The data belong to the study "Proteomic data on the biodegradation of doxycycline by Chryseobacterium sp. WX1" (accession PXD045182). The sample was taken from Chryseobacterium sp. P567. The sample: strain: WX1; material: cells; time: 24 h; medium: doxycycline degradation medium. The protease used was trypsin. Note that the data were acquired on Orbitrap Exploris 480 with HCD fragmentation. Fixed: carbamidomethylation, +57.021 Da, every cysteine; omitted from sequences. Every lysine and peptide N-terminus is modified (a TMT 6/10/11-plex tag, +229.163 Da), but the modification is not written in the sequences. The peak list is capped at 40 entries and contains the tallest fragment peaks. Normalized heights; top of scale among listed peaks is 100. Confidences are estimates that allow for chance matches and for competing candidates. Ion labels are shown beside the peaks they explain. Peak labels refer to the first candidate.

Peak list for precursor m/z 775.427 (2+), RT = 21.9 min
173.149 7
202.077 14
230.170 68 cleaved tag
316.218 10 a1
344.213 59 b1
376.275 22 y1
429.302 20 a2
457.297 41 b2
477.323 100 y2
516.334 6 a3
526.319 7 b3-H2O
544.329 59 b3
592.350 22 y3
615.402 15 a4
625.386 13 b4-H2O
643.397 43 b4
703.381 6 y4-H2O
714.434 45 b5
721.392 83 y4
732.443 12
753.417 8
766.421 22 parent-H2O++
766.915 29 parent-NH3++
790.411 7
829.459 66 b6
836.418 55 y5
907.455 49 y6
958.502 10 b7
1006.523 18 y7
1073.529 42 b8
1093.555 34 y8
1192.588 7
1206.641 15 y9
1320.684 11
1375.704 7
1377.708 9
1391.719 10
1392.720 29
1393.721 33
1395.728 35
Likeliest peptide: NLSVAN[Deamidated]EDTK - very high
PTMs: deamidation on N6
Calculated mass: 1548.8401 Da
Share of listed intensity explained: 84%
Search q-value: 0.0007
Precursor neutral mass: 1548.839 Da